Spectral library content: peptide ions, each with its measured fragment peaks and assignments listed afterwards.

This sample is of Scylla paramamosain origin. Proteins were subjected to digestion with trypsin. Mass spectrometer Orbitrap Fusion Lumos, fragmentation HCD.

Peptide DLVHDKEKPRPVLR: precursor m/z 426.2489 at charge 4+
110.071, 684 imm H
112.087, 42 imm R-NH3
115.086, 39
120.081, 58
127.087, 59
129.102, 267
136.076, 75
141.102, 96
156.102, 59
158.092, 57 y1-NH3
164.118, 45
166.061, 179
175.119, 410 y1
178.305, 437
181.108, 56
183.112, 99
184.097, 55
201.123, 997 a2
209.139, 96 VH-CO internal
220.108, 102
226.119, 41
229.001, 77
229.118, 77 b2
237.134, 209 VH internal
240.134, 91
244.129, 38 DK internal
253.093, 266 HD internal
254.161, 38 PR internal
271.027, 68
288.203, 34 y2
352.161, 35 VHD internal
360.730, 53 y6-NH3++
369.243, 262 y6++
373.172, 43 DKE internal
408.223, 256
409.232, 50
413.250, 52 y10+++
433.290, 385 y7++
452.932, 72
453.263, 124
458.936, 807 y11+++
462.264, 36
480.280, 35
480.614, 43
484.324, 202 y4
491.959, 121 y12+++
492.220, 33
495.287, 39
497.811, 224 y8++
553.344, 83 y9-NH3++
561.858, 696 y9++
566.849, 40
610.367, 56 y10-H2O++
610.858, 164 y10-NH3++
619.371, 999 y10++
624.363, 37
677.443, 35
687.901, 147 y11++
720.451, 174 y6-NH3
737.477, 45 y6
848.541, 58 y7-NH3
977.590, 51 y8-NH3
1035.632, 47
1063.625, 38
Match probability: 99%

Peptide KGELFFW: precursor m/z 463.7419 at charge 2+
110.071, 12
120.081, 467 imm F
129.102, 54
130.065, 27
132.081, 19
144.081, 14
146.060, 92
159.092, 201 imm W
170.060, 13
175.087, 11
178.305, 17
186.123, 22 b2
187.071, 24
187.086, 20 y1-H2O
188.070, 999
197.165, 11
205.097, 221 y1
215.139, 11
231.149, 98
233.165, 27
243.134, 21
261.160, 16
267.149, 32
269.161, 10
276.171, 15
287.171, 14 a3
289.118, 10
297.156, 59 b3-H2O
298.140, 13 b3-NH3
299.212, 25
300.155, 62 GEL internal
315.166, 69 b3
332.193, 11
333.192, 57
352.165, 48 y2
361.025, 23
390.202, 15 ELF internal
399.203, 22
400.255, 59 a4
402.202, 15
410.239, 22 b4-H2O
417.213, 22
419.228, 12
428.250, 77 b4
434.239, 18
444.224, 32
447.223, 12 GELF internal
502.302, 26
529.313, 15
530.297, 47
547.323, 129 a5
557.308, 25 b5-H2O
564.281, 18
575.318, 98 b5
609.303, 19
649.370, 16
677.365, 20
694.392, 33 a6
722.386, 18 b6
829.496, 11
Match probability: 98%